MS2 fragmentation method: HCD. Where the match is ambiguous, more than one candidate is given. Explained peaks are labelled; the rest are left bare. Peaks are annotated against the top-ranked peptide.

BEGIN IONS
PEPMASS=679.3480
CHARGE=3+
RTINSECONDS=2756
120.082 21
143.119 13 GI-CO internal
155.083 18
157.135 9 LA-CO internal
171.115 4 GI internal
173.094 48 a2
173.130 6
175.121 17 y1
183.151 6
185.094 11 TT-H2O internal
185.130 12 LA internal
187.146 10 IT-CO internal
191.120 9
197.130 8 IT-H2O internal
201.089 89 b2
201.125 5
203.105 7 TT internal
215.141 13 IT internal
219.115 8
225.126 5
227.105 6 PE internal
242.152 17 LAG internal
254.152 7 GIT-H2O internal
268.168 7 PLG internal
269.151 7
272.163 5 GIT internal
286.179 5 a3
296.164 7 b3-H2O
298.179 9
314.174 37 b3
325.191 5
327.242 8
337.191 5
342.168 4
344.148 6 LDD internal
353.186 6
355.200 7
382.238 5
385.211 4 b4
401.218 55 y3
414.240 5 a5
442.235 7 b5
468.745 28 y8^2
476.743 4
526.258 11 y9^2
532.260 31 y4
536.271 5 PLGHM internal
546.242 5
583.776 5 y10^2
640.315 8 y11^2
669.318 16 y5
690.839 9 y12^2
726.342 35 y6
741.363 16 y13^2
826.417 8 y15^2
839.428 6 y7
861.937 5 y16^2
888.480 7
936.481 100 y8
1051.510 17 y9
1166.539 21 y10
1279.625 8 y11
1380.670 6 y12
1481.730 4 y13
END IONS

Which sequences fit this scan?
AELAGITTLDDPLGHMPER
Match probability: 99%
Alternatives: none close

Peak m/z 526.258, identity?
m/z 526.258 = y9^2; the last 9 residues (DPLGHMPER), charge 2+.

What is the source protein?
Myeloid differentiation primary response protein MyD88 (MYD88, Q99836), residues 142 to 160.